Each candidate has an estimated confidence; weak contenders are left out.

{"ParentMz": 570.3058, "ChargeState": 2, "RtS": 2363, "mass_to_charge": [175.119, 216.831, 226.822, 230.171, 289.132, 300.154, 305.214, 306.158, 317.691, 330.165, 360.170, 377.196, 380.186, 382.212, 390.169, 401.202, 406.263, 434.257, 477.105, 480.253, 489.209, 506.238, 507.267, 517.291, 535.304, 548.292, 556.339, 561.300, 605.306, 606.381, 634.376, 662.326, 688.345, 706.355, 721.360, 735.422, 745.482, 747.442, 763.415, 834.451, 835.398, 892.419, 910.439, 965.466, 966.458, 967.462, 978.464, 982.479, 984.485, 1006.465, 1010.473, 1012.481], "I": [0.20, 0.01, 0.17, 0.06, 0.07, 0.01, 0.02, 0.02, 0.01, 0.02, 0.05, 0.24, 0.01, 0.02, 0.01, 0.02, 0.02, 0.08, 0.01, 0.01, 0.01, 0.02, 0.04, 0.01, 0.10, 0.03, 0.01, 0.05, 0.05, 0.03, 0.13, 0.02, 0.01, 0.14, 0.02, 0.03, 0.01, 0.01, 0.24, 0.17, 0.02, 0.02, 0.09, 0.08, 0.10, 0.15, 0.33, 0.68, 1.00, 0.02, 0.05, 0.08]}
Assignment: [+304.2071]-ETVEAMR - 99%
Precursor mass error: -0.6 ppm
Intensity explained: 36%
Bonds covered: 6 of 6
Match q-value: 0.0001
Measured neutral mass: 1138.597 Da
Residues whose order the peaks leave open: none
Fragment assignments: 175.12 is y1 | 306.16 is y2 | 377.20 is y3 | 506.24 is y4 | 605.31 is y5 | 706.36 is y6 | 434.26 is b1 | 535.30 is b2 | 634.38 is b3 | 763.42 is b4 | 834.45 is b5 | 289.13 is y2-NH3 | 360.17 is y3-NH3 | 489.21 is y4-NH3 | 688.35 is y6-H2O | 517.29 is b2-H2O | 406.26 is a1 | 606.38 is a3 | 735.42 is a4 | 561.30 is parent-H2O(2+) | 300.15 is int(VEA) | 330.17 is int(TVE) | 401.20 is int(TVEA) | 305.21 is cleaved tag

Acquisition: Cleavage enzyme: trypsin. Run on Orbitrap Fusion Lumos.